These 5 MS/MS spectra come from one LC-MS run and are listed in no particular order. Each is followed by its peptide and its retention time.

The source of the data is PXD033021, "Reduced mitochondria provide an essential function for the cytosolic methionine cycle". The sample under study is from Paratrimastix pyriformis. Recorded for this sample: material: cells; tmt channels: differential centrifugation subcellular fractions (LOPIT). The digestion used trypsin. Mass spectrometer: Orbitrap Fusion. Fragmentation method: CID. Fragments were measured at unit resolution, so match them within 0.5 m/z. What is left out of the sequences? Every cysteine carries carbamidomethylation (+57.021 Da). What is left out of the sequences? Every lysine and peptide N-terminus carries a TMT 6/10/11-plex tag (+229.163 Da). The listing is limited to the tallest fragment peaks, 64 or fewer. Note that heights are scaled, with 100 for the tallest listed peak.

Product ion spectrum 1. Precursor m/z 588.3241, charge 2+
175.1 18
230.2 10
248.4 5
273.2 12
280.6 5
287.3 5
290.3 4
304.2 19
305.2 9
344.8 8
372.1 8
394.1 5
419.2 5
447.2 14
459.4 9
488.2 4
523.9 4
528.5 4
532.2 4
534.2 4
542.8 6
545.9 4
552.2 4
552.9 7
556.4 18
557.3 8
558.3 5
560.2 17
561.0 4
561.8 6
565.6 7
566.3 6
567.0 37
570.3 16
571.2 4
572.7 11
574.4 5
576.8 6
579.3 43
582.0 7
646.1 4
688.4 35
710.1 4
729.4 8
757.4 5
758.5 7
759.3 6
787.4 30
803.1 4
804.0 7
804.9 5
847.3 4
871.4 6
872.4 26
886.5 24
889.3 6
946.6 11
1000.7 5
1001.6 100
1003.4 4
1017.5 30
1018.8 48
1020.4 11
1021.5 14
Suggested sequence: GCLQVVDR, near certain
Marked peaks:
- 175.1: y1+
- 488.2: y4+
- 729.4: y6+
- 287.3: b1+
- 447.2: b2+
- 560.2: b3+
- 688.4: b4+
- 787.4: b5+
- 886.5: b6+
- 1001.6: b7+
- 273.2: y2-NH3+
- 372.1: y3-NH3+
- 871.4: y7-H2O+
- 872.4: y7-NH3+
- 419.2: a2+
- 532.2: a3+
- 579.3: p-H2O++
- 561.0: b3+ M+1
Elution time: 63.1 minutes

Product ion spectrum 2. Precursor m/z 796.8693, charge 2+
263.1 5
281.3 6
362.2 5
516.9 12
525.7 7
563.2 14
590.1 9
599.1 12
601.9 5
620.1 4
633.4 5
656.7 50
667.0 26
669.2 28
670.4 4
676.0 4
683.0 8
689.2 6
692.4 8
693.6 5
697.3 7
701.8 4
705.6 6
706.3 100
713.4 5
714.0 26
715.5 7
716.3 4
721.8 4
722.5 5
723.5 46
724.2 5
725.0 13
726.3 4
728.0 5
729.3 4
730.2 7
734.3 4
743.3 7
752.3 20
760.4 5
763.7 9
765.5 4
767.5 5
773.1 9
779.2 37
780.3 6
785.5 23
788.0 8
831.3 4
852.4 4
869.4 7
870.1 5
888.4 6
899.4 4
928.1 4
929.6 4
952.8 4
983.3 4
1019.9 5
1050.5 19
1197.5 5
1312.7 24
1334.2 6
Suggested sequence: FWCPTEFDVY, near certain
Marked peaks:
- 281.3: y2+
- 773.1: y6+
- 563.2: b2+
- 723.5: b3+
- 1050.5: b6+
- 1197.5: b7+
- 1312.7: b8+
- 263.1: y2-H2O+
- 852.4: y7-H2O+
- 788.0: p-H2O++
Elution time: 164.7 minutes

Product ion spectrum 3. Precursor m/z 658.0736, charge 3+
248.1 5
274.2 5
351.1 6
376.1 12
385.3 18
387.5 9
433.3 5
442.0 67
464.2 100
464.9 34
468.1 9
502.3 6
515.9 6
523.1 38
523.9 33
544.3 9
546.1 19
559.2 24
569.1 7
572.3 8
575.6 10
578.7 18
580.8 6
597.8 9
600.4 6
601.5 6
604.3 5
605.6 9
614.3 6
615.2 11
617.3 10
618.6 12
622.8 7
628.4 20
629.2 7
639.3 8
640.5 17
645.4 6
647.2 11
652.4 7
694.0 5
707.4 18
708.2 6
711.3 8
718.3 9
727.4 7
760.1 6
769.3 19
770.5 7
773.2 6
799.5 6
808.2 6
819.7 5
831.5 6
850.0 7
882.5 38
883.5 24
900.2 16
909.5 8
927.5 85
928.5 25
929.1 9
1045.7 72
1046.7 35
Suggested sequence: VITILLYPGITGDLVR, near certain
Marked peaks:
- 274.2: y2+
- 502.3: y4+
- 559.2: y5+
- 773.2: y7+
- 927.5: y9+
- 464.2: y9++
- 546.1: y10++
- 769.3: b5+
- 385.3: b5++
- 882.5: b6+
- 1045.7: b7+
- 572.3: b8++
- 600.4: b9++
- 707.4: b11++
- 850.0: b14++
- 628.4: a4+
- 442.0: b2+ or b6++
- 770.5: b5+ M+1
- 883.5: b6+ M+1
- 928.5: y9+ M+1
- 1046.7: b7+ M+1
Elution time: 169.2 minutes

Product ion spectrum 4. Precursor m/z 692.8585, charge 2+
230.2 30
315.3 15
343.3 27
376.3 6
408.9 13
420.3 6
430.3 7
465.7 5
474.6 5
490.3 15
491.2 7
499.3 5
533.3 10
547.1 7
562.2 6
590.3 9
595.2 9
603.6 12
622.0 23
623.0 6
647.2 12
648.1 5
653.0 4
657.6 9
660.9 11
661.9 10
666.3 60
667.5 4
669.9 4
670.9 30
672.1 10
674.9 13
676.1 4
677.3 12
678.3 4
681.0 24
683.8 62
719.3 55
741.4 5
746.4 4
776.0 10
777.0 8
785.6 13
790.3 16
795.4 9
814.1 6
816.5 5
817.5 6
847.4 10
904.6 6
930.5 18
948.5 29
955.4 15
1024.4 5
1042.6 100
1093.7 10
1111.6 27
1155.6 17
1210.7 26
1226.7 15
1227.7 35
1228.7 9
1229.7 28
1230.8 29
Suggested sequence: ISCEAGTYVR, near certain
Marked peaks:
- 595.2: y5+
- 666.3: y6+
- 795.4: y7+
- 955.4: y8+
- 1042.6: y9+
- 343.3: b1+
- 430.3: b2+
- 590.3: b3+
- 719.3: b4+
- 790.3: b5+
- 847.4: b6+
- 948.5: b7+
- 1111.6: b8+
- 1210.7: b9+
- 420.3: y3-NH3+
- 1024.4: y9-H2O+
- 930.5: b7-H2O+
- 1093.7: b8-H2O+
- 315.3: a1+
- 562.2: a3+
- 683.8: p-H2O++
Elution time: 68.0 minutes

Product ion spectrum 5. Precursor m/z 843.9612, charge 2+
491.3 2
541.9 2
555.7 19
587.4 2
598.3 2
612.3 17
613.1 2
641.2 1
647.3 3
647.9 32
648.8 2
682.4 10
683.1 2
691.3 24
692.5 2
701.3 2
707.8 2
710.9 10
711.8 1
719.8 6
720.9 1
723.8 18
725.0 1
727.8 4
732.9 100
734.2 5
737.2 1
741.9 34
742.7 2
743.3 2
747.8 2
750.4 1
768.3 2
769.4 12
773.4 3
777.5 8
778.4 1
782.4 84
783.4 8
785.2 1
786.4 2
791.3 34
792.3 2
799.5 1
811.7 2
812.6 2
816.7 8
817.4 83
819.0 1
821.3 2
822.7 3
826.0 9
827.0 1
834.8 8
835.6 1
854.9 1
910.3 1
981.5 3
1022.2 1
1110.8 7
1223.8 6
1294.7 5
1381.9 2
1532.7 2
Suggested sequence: KYCAEIASTVS, near certain
Marked peaks:
- 777.5: y8+
- 981.5: b4+
- 1110.8: b5+
- 555.7: b5++
- 1223.8: b6+
- 612.3: b6++
- 1294.7: b7+
- 647.9: b7++
- 1381.9: b8+
- 691.3: b8++
- 741.9: b9++
- 791.3: b10++
- 834.8: p-H2O++
- 778.4: y8+ M+1
Elution time: 82.2 minutes